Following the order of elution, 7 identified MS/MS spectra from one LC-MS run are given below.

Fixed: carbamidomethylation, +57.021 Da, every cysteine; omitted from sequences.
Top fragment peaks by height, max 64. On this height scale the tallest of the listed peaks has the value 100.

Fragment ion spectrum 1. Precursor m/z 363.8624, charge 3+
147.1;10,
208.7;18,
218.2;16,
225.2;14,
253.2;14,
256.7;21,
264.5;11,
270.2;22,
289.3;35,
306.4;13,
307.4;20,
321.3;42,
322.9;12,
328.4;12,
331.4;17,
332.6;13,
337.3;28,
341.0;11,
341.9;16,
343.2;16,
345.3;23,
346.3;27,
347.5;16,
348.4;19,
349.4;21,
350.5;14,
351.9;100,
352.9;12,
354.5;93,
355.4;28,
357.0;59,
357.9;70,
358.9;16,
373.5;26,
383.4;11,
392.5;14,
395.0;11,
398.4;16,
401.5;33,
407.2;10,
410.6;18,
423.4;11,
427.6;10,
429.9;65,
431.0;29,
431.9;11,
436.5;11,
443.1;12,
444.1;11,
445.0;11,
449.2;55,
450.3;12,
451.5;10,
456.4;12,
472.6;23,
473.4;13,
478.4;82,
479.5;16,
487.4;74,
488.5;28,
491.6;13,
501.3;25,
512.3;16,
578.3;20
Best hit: LRIEECAAK
Probability correct: 99%
Runners-up: n/a
PTMs: only the fixed ones | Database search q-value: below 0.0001 | Precursor neutral mass: 1088.565 Da
Matched peaks:
147.1;10 <y1>,
208.7;18 <n/a>,
218.2;16 <y2>,
225.2;14 <y4++>,
253.2;14 <n/a>,
256.7;21 <b4++>,
264.5;11 <n/a>,
270.2;22 <b2>,
289.3;35 <y3>,
306.4;13 <n/a>,
307.4;20 <n/a>,
321.3;42 <b5++>,
322.9;12 <n/a>,
328.4;12 <n/a>,
331.4;17 <n/a>,
332.6;13 <n/a>,
337.3;28 <n/a>,
341.0;11 <n/a>,
341.9;16 <n/a>,
343.2;16 <n/a>,
345.3;23 <n/a>,
346.3;27 <n/a>,
347.5;16 <n/a>,
348.4;19 <n/a>,
349.4;21 <n/a>,
350.5;14 <n/a>,
351.9;100 <n/a>,
352.9;12 <n/a>,
354.5;93 <y6++>,
355.4;28 <n/a>,
357.0;59 <n/a>,
357.9;70 <precursor-H2O+++>,
358.9;16 <n/a>,
373.5;26 <n/a>,
383.4;11 <b3>,
392.5;14 <n/a>,
395.0;11 <n/a>,
398.4;16 <n/a>,
401.5;33 <b6++>,
407.2;10 <n/a>,
410.6;18 <n/a>,
423.4;11 <n/a>,
427.6;10 <n/a>,
429.9;65 <n/a>,
431.0;29 <n/a>,
431.9;11 <n/a>,
436.5;11 <n/a>,
443.1;12 <n/a>,
444.1;11 <n/a>,
445.0;11 <n/a>,
449.2;55 <y4>,
450.3;12 <y4 iso1>,
451.5;10 <n/a>,
456.4;12 <n/a>,
472.6;23 <b8++>,
473.4;13 <n/a>,
478.4;82 <n/a>,
479.5;16 <n/a>,
487.4;74 <n/a>,
488.5;28 <n/a>,
491.6;13 <n/a>,
501.3;25 <n/a>,
512.3;16 <b4>,
578.3;20 <y5>

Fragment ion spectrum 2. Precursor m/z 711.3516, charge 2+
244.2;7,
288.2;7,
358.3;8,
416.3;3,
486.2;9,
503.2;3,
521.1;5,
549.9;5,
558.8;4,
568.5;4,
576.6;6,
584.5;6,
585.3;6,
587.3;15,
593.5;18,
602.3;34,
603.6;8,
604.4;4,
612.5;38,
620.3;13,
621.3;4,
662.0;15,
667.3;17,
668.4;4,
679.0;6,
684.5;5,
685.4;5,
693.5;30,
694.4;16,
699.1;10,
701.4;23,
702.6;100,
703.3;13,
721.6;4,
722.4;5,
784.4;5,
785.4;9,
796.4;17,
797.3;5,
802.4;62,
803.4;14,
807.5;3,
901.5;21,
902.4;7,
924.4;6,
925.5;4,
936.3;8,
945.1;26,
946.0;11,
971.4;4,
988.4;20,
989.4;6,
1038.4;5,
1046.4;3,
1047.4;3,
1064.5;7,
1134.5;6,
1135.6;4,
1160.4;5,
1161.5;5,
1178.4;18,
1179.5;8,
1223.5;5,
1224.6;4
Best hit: AFSQSVTNTQNPK
Probability correct: 99%
Runners-up: n/a
PTMs: none | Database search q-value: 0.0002 | Precursor neutral mass: 1420.689 Da
Matched peaks:
244.2;7 <y2>,
288.2;7 <b3-H2O>,
358.3;8 <y3>,
416.3;3 <b4-H2O>,
486.2;9 <y4>,
503.2;3 <b5-H2O>,
521.1;5 <b5>,
549.9;5 <n/a>,
558.8;4 <y10++>,
568.5;4 <n/a>,
576.6;6 <n/a>,
584.5;6 <n/a>,
585.3;6 <n/a>,
587.3;15 <y5>,
593.5;18 <y11-H2O++>,
602.3;34 <y11++>,
603.6;8 <n/a>,
604.4;4 <n/a>,
612.5;38 <n/a>,
620.3;13 <b6>,
621.3;4 <b6 iso1>,
662.0;15 <n/a>,
667.3;17 <n/a>,
668.4;4 <n/a>,
679.0;6 <n/a>,
684.5;5 <n/a>,
685.4;5 <n/a>,
693.5;30 <n/a>,
694.4;16 <n/a>,
699.1;10 <n/a>,
701.4;23 <y6>,
702.6;100 <precursor-H2O++>,
703.3;13 <n/a>,
721.6;4 <n/a>,
722.4;5 <n/a>,
784.4;5 <y7-H2O>,
785.4;9 <y7-NH3>,
796.4;17 <n/a>,
797.3;5 <n/a>,
802.4;62 <y7>,
803.4;14 <y7 iso1>,
807.5;3 <n/a>,
901.5;21 <y8>,
902.4;7 <y8 iso1>,
924.4;6 <n/a>,
925.5;4 <n/a>,
936.3;8 <n/a>,
945.1;26 <n/a>,
946.0;11 <n/a>,
971.4;4 <y9-NH3>,
988.4;20 <y9>,
989.4;6 <y9 iso1>,
1038.4;5 <n/a>,
1046.4;3 <b10-H2O>,
1047.4;3 <b10-NH3>,
1064.5;7 <b10>,
1134.5;6 <n/a>,
1135.6;4 <n/a>,
1160.4;5 <b11-H2O>,
1161.5;5 <b11-NH3>,
1178.4;18 <b11>,
1179.5;8 <b11 iso1>,
1223.5;5 <n/a>,
1224.6;4 <n/a>

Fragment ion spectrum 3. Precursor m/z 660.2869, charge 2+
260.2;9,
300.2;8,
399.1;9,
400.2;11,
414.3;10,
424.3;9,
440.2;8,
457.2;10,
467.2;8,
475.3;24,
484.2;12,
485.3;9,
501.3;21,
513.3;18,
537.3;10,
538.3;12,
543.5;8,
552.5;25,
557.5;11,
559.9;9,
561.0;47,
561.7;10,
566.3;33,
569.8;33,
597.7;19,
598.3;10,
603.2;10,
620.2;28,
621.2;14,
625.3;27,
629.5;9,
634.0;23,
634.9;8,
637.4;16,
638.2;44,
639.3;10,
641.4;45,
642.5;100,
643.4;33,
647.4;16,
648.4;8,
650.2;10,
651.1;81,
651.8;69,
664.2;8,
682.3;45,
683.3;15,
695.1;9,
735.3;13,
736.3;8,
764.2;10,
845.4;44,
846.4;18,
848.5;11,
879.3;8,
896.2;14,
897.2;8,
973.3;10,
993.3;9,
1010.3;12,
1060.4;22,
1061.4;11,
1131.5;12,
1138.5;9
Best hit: GMASQYGSNNKY
Probability correct: 99%
Runners-up: n/a
PTMs: none | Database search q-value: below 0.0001 | Precursor neutral mass: 1318.559 Da
Matched peaks:
260.2;9 <b3>,
300.2;8 <n/a>,
399.1;9 <n/a>,
400.2;11 <n/a>,
414.3;10 <n/a>,
424.3;9 <y3>,
440.2;8 <n/a>,
457.2;10 <b5-H2O>,
467.2;8 <n/a>,
475.3;24 <b5>,
484.2;12 <n/a>,
485.3;9 <n/a>,
501.3;21 <n/a>,
513.3;18 <n/a>,
537.3;10 <n/a>,
538.3;12 <y4>,
543.5;8 <n/a>,
552.5;25 <n/a>,
557.5;11 <n/a>,
559.9;9 <n/a>,
561.0;47 <n/a>,
561.7;10 <n/a>,
566.3;33 <y10++>,
569.8;33 <b11++>,
597.7;19 <n/a>,
598.3;10 <n/a>,
603.2;10 <n/a>,
620.2;28 <b6-H2O>,
621.2;14 <n/a>,
625.3;27 <y5>,
629.5;9 <n/a>,
634.0;23 <n/a>,
634.9;8 <n/a>,
637.4;16 <n/a>,
638.2;44 <b6>,
639.3;10 <b6 iso1>,
641.4;45 <n/a>,
642.5;100 <n/a>,
643.4;33 <n/a>,
647.4;16 <n/a>,
648.4;8 <n/a>,
650.2;10 <n/a>,
651.1;81 <precursor-H2O++>,
651.8;69 <n/a>,
664.2;8 <n/a>,
682.3;45 <y6>,
683.3;15 <y6 iso1>,
695.1;9 <n/a>,
735.3;13 <n/a>,
736.3;8 <n/a>,
764.2;10 <b8-H2O>,
845.4;44 <y7>,
846.4;18 <y7 iso1>,
848.5;11 <n/a>,
879.3;8 <b9-NH3>,
896.2;14 <n/a>,
897.2;8 <n/a>,
973.3;10 <y8>,
993.3;9 <b10-NH3>,
1010.3;12 <b10>,
1060.4;22 <y9>,
1061.4;11 <y9 iso1>,
1131.5;12 <y10>,
1138.5;9 <b11>

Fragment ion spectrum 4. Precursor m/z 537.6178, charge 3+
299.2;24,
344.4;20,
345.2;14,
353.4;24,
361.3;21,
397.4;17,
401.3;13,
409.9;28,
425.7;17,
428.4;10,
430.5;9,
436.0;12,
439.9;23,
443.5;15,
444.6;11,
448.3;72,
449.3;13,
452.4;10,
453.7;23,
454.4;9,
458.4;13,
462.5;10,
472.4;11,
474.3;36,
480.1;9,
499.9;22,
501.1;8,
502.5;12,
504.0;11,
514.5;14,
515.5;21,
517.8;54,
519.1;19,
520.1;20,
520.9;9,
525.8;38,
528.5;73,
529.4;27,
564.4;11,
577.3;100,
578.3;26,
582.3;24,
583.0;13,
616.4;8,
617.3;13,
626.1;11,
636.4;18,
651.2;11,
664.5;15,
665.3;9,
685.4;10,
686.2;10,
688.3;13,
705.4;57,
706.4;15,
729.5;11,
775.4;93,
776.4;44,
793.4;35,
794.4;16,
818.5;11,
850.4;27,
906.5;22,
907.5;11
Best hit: LKASTYELQESSVR
Probability correct: 99%
Runners-up: n/a
PTMs: none | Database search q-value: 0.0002 | Precursor neutral mass: 1609.832 Da
Matched peaks:
299.2;24 <n/a>,
344.4;20 <n/a>,
345.2;14 <n/a>,
353.4;24 <n/a>,
361.3;21 <y3>,
397.4;17 <b7++>,
401.3;13 <n/a>,
409.9;28 <y7++>,
425.7;17 <n/a>,
428.4;10 <n/a>,
430.5;9 <n/a>,
436.0;12 <n/a>,
439.9;23 <n/a>,
443.5;15 <n/a>,
444.6;11 <n/a>,
448.3;72 <y4>,
449.3;13 <y4 iso1>,
452.4;10 <n/a>,
453.7;23 <b8++>,
454.4;9 <n/a>,
458.4;13 <n/a>,
462.5;10 <n/a>,
472.4;11 <n/a>,
474.3;36 <y8++>,
480.1;9 <n/a>,
499.9;22 <n/a>,
501.1;8 <n/a>,
502.5;12 <n/a>,
504.0;11 <n/a>,
514.5;14 <n/a>,
515.5;21 <n/a>,
517.8;54 <b9++>,
519.1;19 <n/a>,
520.1;20 <n/a>,
520.9;9 <n/a>,
525.8;38 <n/a>,
528.5;73 <n/a>,
529.4;27 <n/a>,
564.4;11 <n/a>,
577.3;100 <y5>,
578.3;26 <y5 iso1>,
582.3;24 <b10++>,
583.0;13 <n/a>,
616.4;8 <n/a>,
617.3;13 <n/a>,
626.1;11 <b11++>,
636.4;18 <a6>,
651.2;11 <n/a>,
664.5;15 <b6>,
665.3;9 <n/a>,
685.4;10 <y12++>,
686.2;10 <n/a>,
688.3;13 <y6-NH3>,
705.4;57 <y6>,
706.4;15 <y6 iso1>,
729.5;11 <n/a>,
775.4;93 <b7-H2O>,
776.4;44 <b7-H2O iso1>,
793.4;35 <b7>,
794.4;16 <b7 iso1>,
818.5;11 <y7>,
850.4;27 <n/a>,
906.5;22 <b8>,
907.5;11 <b8 iso1>

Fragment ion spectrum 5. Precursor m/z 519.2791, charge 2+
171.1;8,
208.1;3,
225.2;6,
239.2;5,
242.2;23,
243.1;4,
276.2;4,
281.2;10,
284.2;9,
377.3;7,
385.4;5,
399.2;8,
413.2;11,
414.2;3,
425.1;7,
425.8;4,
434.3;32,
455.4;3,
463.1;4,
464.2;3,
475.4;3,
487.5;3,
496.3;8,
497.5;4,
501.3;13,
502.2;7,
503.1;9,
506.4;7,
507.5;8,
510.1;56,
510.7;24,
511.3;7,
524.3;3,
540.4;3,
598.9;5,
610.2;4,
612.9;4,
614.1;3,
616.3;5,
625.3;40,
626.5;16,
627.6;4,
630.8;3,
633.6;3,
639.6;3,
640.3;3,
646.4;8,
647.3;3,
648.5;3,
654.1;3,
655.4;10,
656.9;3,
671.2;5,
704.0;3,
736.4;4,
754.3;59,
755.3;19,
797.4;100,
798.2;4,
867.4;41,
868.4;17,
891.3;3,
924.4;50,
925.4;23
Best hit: IGLETFTEK
Probability correct: 99%
Runners-up: n/a
PTMs: none | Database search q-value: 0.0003 | Precursor neutral mass: 1036.544 Da
Matched peaks:
171.1;8 <b2>,
208.1;3 <n/a>,
225.2;6 <n/a>,
239.2;5 <n/a>,
242.2;23 <n/a>,
243.1;4 <n/a>,
276.2;4 <y2>,
281.2;10 <n/a>,
284.2;9 <b3>,
377.3;7 <n/a>,
385.4;5 <n/a>,
399.2;8 <n/a>,
413.2;11 <b4>,
414.2;3 <b4 iso1>,
425.1;7 <n/a>,
425.8;4 <n/a>,
434.3;32 <y7++>,
455.4;3 <n/a>,
463.1;4 <n/a>,
464.2;3 <n/a>,
475.4;3 <n/a>,
487.5;3 <n/a>,
496.3;8 <b5-H2O>,
497.5;4 <n/a>,
501.3;13 <n/a>,
502.2;7 <n/a>,
503.1;9 <n/a>,
506.4;7 <n/a>,
507.5;8 <n/a>,
510.1;56 <precursor-H2O++>,
510.7;24 <n/a>,
511.3;7 <n/a>,
524.3;3 <y4>,
540.4;3 <n/a>,
598.9;5 <n/a>,
610.2;4 <n/a>,
612.9;4 <n/a>,
614.1;3 <n/a>,
616.3;5 <n/a>,
625.3;40 <y5>,
626.5;16 <y5 iso1>,
627.6;4 <n/a>,
630.8;3 <n/a>,
633.6;3 <n/a>,
639.6;3 <n/a>,
640.3;3 <n/a>,
646.4;8 <n/a>,
647.3;3 <n/a>,
648.5;3 <n/a>,
654.1;3 <n/a>,
655.4;10 <n/a>,
656.9;3 <n/a>,
671.2;5 <n/a>,
704.0;3 <n/a>,
736.4;4 <n/a>,
754.3;59 <y6>,
755.3;19 <y6 iso1>,
797.4;100 <n/a>,
798.2;4 <n/a>,
867.4;41 <y7>,
868.4;17 <y7 iso1>,
891.3;3 <b8>,
924.4;50 <y8>,
925.4;23 <y8 iso1>

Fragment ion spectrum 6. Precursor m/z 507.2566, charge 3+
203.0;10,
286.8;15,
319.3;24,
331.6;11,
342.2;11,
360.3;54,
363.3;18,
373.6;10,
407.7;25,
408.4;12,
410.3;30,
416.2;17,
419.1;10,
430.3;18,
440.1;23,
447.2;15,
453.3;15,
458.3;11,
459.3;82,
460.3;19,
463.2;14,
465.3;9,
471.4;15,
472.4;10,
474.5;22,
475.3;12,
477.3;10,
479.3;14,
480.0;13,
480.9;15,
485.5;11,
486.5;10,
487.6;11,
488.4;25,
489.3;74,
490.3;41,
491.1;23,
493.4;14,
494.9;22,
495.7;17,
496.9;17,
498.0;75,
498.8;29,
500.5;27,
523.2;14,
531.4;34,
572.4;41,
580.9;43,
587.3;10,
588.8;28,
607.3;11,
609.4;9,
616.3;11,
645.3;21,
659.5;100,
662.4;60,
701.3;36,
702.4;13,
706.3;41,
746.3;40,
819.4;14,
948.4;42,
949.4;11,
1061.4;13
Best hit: SDPFCVLELVNAR
Probability correct: 99%
Runners-up: n/a
PTMs: only the fixed ones | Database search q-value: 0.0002 | Precursor neutral mass: 1518.748 Da
Matched peaks:
203.0;10 <b2>,
286.8;15 <y5++>,
319.3;24 <n/a>,
331.6;11 <n/a>,
342.2;11 <y3-H2O or y6-H2O++>,
360.3;54 <y3>,
363.3;18 <n/a>,
373.6;10 <n/a>,
407.7;25 <y7++>,
408.4;12 <n/a>,
410.3;30 <b7++>,
416.2;17 <n/a>,
419.1;10 <n/a>,
430.3;18 <n/a>,
440.1;23 <n/a>,
447.2;15 <b4>,
453.3;15 <n/a>,
458.3;11 <n/a>,
459.3;82 <y4>,
460.3;19 <y4 iso1>,
463.2;14 <n/a>,
465.3;9 <n/a>,
471.4;15 <n/a>,
472.4;10 <n/a>,
474.5;22 <n/a>,
475.3;12 <n/a>,
477.3;10 <n/a>,
479.3;14 <n/a>,
480.0;13 <n/a>,
480.9;15 <n/a>,
485.5;11 <n/a>,
486.5;10 <n/a>,
487.6;11 <n/a>,
488.4;25 <n/a>,
489.3;74 <n/a>,
490.3;41 <n/a>,
491.1;23 <n/a>,
493.4;14 <n/a>,
494.9;22 <n/a>,
495.7;17 <n/a>,
496.9;17 <n/a>,
498.0;75 <n/a>,
498.8;29 <n/a>,
500.5;27 <n/a>,
523.2;14 <n/a>,
531.4;34 <b9++>,
572.4;41 <y5>,
580.9;43 <b10++>,
587.3;10 <n/a>,
588.8;28 <n/a>,
607.3;11 <b5>,
609.4;9 <n/a>,
616.3;11 <n/a>,
645.3;21 <n/a>,
659.5;100 <y11++>,
662.4;60 <n/a>,
701.3;36 <y6>,
702.4;13 <y6 iso1>,
706.3;41 <b6>,
746.3;40 <n/a>,
819.4;14 <b7>,
948.4;42 <b8>,
949.4;11 <b8 iso1>,
1061.4;13 <b9>

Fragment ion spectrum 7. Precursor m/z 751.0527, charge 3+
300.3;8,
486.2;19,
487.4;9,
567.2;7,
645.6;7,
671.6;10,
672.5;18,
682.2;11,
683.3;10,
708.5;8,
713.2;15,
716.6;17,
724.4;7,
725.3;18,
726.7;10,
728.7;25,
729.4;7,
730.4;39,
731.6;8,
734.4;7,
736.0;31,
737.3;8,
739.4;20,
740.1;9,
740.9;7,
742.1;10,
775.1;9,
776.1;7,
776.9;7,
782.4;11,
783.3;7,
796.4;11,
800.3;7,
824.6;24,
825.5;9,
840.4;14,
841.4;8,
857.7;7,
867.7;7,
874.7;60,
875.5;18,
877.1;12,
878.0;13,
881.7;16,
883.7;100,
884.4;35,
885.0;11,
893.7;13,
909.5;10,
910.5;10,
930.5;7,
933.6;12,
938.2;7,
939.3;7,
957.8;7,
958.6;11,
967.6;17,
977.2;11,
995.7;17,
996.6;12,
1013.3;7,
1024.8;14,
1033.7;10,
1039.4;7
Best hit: SVLWPGGVIPYELSADTFGSR
Probability correct: 90%
Runners-up: n/a
PTMs: none | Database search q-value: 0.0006 | Precursor neutral mass: 2250.136 Da
Matched peaks:
300.3;8 <b3>,
486.2;19 <b4>,
487.4;9 <n/a>,
567.2;7 <y5>,
645.6;7 <n/a>,
671.6;10 <n/a>,
672.5;18 <n/a>,
682.2;11 <y6>,
683.3;10 <n/a>,
708.5;8 <n/a>,
713.2;15 <n/a>,
716.6;17 <n/a>,
724.4;7 <n/a>,
725.3;18 <n/a>,
726.7;10 <n/a>,
728.7;25 <y13++>,
729.4;7 <n/a>,
730.4;39 <n/a>,
731.6;8 <n/a>,
734.4;7 <n/a>,
736.0;31 <n/a>,
737.3;8 <n/a>,
739.4;20 <n/a>,
740.1;9 <n/a>,
740.9;7 <n/a>,
742.1;10 <n/a>,
775.1;9 <n/a>,
776.1;7 <n/a>,
776.9;7 <n/a>,
782.4;11 <n/a>,
783.3;7 <n/a>,
796.4;11 <b8>,
800.3;7 <n/a>,
824.6;24 <n/a>,
825.5;9 <n/a>,
840.4;14 <y8>,
841.4;8 <y8 iso1>,
857.7;7 <n/a>,
867.7;7 <n/a>,
874.7;60 <y17-H2O++>,
875.5;18 <n/a>,
877.1;12 <n/a>,
878.0;13 <n/a>,
881.7;16 <n/a>,
883.7;100 <y17++>,
884.4;35 <b17-H2O++>,
885.0;11 <n/a>,
893.7;13 <b17++>,
909.5;10 <b9>,
910.5;10 <n/a>,
930.5;7 <n/a>,
933.6;12 <n/a>,
938.2;7 <n/a>,
939.3;7 <n/a>,
957.8;7 <n/a>,
958.6;11 <n/a>,
967.6;17 <n/a>,
977.2;11 <n/a>,
995.7;17 <b19++>,
996.6;12 <n/a>,
1013.3;7 <n/a>,
1024.8;14 <n/a>,
1033.7;10 <n/a>,
1039.4;7 <n/a>

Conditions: The sample originates from Magallana gigas. Experimental condition: material: gill mitochondria; extract: phosphoprotein-enriched mitochondrial proteins. Enzymatic digestion was performed using trypsin. The fragmentation method was CID. The fragment scans are low resolution (about ±0.5 m/z).